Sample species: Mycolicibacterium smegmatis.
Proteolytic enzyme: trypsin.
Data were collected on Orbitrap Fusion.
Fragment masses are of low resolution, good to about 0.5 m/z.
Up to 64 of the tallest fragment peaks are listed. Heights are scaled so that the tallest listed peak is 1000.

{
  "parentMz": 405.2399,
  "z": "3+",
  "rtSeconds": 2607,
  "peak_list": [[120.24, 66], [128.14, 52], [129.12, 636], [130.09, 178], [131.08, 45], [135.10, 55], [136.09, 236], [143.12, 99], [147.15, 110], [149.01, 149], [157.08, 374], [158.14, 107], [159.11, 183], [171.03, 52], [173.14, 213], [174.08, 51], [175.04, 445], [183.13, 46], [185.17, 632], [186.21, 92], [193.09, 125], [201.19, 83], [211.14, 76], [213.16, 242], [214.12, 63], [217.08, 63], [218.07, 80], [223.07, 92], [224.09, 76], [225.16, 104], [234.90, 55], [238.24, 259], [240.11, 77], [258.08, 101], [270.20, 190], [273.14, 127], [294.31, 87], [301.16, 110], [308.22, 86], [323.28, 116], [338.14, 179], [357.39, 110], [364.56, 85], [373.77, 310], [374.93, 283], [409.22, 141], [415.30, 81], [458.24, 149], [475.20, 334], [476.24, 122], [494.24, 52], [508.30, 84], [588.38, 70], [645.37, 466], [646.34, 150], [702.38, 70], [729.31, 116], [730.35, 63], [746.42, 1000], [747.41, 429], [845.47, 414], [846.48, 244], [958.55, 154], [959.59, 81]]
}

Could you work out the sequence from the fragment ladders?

Precursor m/z 405.2399 at 3+ works out to 1212.698 Da neutral mass.

Reading the y ions from the C-terminus, with water plus a proton (19.018) as the start:
y1 175.04: +156.02 = R
y2 338.14: +163.10 = Y
y3 475.20: +137.06 = H
y4 588.38: +113.18 = L/I
y5 645.37: +56.99 = G
y6 746.42: +101.05 = T
y7 845.47: +99.05 = V
y8 958.55: +113.08 = L/I
Spacing between the final y ion and MH+: 255.16 = a gap, perhaps R + V

Together the steps give [255.16 Da]LVTGLHYR, with each open stretch written as its mass. L = Leu or Ile.

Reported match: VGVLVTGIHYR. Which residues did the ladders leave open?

Gap 255.16 -> VGV (255.158)
Calculated mass 1212.698 Da; observed 1212.698 Da.

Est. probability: 99%
Assigned peaks:
- 129.12: a2
- 136.09: imm. Y
- 157.08: b2
- 175.04: y1
- 185.17: b4++
- 234.90: b5++
- 238.24: y3++ or b3-H2O
- 323.28: y5++
- 338.14: y2
- 373.77: y6++
- 458.24: y3-NH3
- 475.20: y3
- 476.24: y3 isotope
- 588.38: y4
- 645.37: y5
- 646.34: y5 isotope
- 746.42: y6
- 747.41: y6 isotope
- 845.47: y7
- 846.48: y7 isotope
- 958.55: y8
- 959.59: y8 isotope